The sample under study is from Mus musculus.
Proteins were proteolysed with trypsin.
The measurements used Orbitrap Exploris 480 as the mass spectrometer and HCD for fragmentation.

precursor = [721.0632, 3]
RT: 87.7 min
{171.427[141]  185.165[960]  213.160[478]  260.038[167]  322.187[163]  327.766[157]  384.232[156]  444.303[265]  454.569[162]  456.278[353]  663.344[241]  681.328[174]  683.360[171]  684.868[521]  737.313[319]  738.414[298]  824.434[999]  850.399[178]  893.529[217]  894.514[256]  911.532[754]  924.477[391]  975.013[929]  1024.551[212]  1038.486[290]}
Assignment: LVTSIGDVVNHDPVVGDRLR 90%
Modified residues: none
Precursor mass error: +1.2 ppm
Explained intensity: 68%
Measured neutral mass: 2160.168 Da
Order taken from the database: S4-I5, G6-D7, V8-D12, P13-D17, R18-R20
Peak identities: 185.17 [a(2)]; 213.16 [b(2)]; 444.30 [y(3)]; 456.28 [y(8)++]; 738.41 [y(13)++]; 824.43 [y(15)++]; 893.53 [y(8)-H2O]; 894.51 [y(8)-NH3]; 911.53 [y(8)]; 924.48 [y(17)++]; 975.01 [y(18)++]; 1024.55 [y(19)++]